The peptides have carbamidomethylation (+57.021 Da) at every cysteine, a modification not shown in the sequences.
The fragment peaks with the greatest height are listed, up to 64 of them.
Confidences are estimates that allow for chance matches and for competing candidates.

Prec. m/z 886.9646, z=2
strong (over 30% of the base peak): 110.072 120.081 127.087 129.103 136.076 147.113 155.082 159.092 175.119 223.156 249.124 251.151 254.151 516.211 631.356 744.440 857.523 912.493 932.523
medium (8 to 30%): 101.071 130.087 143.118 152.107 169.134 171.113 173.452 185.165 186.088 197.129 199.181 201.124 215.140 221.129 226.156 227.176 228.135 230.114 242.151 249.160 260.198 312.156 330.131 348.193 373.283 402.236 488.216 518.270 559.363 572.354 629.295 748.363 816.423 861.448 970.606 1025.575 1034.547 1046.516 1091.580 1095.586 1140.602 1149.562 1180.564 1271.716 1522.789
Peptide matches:
1. TFVTQTYPVVNVGGYK, probability 90%
Elemental formula: C83H125N19O24 | Theoretical neutral mass: 1771.9145 Da | Error: +0.1 ppm | Matched intensity: 25% | Bonds covered: 5 of 15 | Order not shown by the fragments: T1-F2, T4-T6, P8-Y15
Explained peaks: imm(Y) at 136.076, y1-H2O at 129.103, imm(F) at 120.081, y1 at 147.113, y9 at 932.523, b2 at 249.124, a2 at 221.129, y10 at 1095.586, y1-NH3 at 130.087, imm(Q) at 101.071, b3 at 348.193

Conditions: Proteomic stable isotope probing was used to identify active members of mouse cecal microbiota that assimilate carbon from glucose. Cecal microbiota were incubated anaerobically in deoxygenated M9 medium with 100% U-13C glucose, and proteins were analysed by metaproteomics to measure 13C incorporation. The protein sample was treated with trypsin for digestion. Fragmentation was carried out by HCD, with Orbitrap Fusion Lumos as the instrument.